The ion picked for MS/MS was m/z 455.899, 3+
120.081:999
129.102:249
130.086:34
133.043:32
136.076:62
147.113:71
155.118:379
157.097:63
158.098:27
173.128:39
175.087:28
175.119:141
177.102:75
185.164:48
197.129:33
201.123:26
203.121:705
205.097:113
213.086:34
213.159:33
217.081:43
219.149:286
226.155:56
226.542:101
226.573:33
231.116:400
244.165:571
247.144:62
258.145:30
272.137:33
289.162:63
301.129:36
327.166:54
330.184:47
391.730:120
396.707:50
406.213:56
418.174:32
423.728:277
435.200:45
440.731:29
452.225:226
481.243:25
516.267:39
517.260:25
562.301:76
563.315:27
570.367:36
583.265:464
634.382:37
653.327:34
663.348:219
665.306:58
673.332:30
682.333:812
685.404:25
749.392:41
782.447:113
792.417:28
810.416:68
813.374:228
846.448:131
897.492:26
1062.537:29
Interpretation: FGVTDPDAM[Oxidation]KLR
Chance of being right: 99%
Modified residues: oxidation on M9 | Elemental formula: C59H96N16O19S | Theoretical neutral mass: 1364.6758 Da | Intensity explained: 25% | Bonds covered: 6 of 11 | Source protein: methylmalonyl-CoA mutase (Ferpe_2025, H9UEX9) | Residues: 310-321 | Taxon: Fervidobacterium pennivorans | Measured neutral mass: 1364.675 Da
Fragment matches: 120.081 imm F, 175.119 y1, 177.102 a2, 205.097 b2, 258.145 internal GVT, 391.730 y7-CH4SO++, 423.728 y7++, 481.243 y8++, 749.392 y6, 782.447 y7-CH4SO, 846.448 y7, 1062.537 y9
Another precursor seems to contribute: VMVMYGGR/2 at m/z 456.72, with 231.116 b2, 289.162 y3, 330.184 b3, 452.225 y4, 583.265 y5, 682.333 y6, 813.374 y7

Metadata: Sample species: Fervidobacterium pennivorans DSM 9078. Sample conditions: strain: DSM 9078; genome: CP003260. Proteins were cut into peptides with trypsin. Spectra were acquired on Orbitrap Exploris 480.